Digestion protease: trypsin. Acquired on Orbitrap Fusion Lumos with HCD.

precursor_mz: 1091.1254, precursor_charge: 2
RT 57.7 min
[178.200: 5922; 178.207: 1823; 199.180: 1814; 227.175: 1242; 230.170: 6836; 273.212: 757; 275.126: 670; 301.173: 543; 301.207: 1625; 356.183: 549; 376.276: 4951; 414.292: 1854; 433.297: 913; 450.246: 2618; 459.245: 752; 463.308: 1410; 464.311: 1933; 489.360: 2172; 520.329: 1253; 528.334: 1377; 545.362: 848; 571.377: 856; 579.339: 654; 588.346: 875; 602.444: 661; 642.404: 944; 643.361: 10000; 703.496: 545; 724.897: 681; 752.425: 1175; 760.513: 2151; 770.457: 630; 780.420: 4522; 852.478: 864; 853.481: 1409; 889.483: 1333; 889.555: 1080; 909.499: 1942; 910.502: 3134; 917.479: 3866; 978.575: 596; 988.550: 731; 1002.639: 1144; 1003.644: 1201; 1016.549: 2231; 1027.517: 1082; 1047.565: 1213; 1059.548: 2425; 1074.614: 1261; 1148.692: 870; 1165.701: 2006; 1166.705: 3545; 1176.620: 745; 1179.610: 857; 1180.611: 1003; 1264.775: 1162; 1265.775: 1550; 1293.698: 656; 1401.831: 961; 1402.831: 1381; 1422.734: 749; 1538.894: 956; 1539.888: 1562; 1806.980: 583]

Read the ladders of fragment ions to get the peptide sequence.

Precursor: m/z 1091.1254; charge: 2+; neutral mass: 2180.236 Da.

The y-ion series, read from the C-terminus, with a start of 19.018 (water plus a proton):
y1 376.276: +357.258 = K(+229.16)
y2 489.360: +113.084 = L/I
y3 602.444: +113.084 = L/I
y4 703.496: +101.052 = T
y5 760.513: +57.017 = G
y6 889.555: +129.042 = E
y7 1002.639: +113.084 = L/I
y8 1165.701: +163.062 = Y
y9 1264.775: +99.074 = V
y10 1401.831: +137.056 = H
y11 1538.894: +137.063 = H
MH+ exceeds the last y ion by 642.35, corresponding to an unresolved gap

Series: b; read from: N-terminus; start: a proton (1.007):
b1 301.207: +300.200 = A with the terminal +229.16
b2 414.292: +113.085 = L/I
b3 528.334: +114.042 = N
b4 643.361: +115.027 = D
b5 780.420: +137.059 = H
b6 917.479: +137.059 = H
b7 1016.549: +99.070 = V
b8 1179.610: +163.061 = Y

Answer: the peptide is (tmt)-ALNDHHVYLEGTLLK(tmt), with calculated mass 2180.236 Da. The masses do not tell L from I, so that choice is not read from the ladders.

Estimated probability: 99%
Interpreted peaks:
199.180	int. LL-CO
227.175	int. LL
230.170	intact tag
273.212	a1
275.126	int. HH
301.207	b1
376.276	y1
414.292	b2
489.360	y2
528.334	b3
602.444	y3
643.361	b4
703.496	y4
752.425	a5
760.513	y5
780.420	b5
889.483	a6
889.555	y6
917.479	b6
988.550	a7
1002.639	y7
1003.644	y7 isotope
1016.549	b7
1165.701	y8
1179.610	b8
1180.611	b8 isotope
1264.775	y9
1265.775	y9 isotope
1401.831	y10
1402.831	y10 isotope
1538.894	y11
1539.888	y11 isotope